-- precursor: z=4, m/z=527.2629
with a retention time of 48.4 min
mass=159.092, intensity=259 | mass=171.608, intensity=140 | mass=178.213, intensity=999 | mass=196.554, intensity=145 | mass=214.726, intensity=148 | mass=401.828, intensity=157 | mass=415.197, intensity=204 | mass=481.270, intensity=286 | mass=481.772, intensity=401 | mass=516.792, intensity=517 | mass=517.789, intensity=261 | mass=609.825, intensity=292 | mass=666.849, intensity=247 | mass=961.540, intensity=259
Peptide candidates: {"QQTDMAVNWAGGLHHAK(gg)K": "45%", "QQTDMAVNWAGGLHHAKK(gg)": "15%", "other": "40%"}
The fragments leave the site open.
Annotation (top candidate):
y8: 961.54
y8^2: 481.27
y9^2: 516.79
y10^2: 609.83
y11^2: 666.85
imm W: 159.09

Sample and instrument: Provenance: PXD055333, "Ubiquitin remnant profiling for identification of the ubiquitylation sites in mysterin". Taxonomy: Homo sapiens. Sample conditions: strain: HEK293T; material: cells; genotype: mysterin RING finger and RZ finger mutant (H4014N/H4509A) overexpression; extract: K-ε-GG ubiquitin remnant peptide enrichment. For digestion, trypsin was used. Precursors were fragmented using HCD; instrument: Orbitrap Fusion Lumos.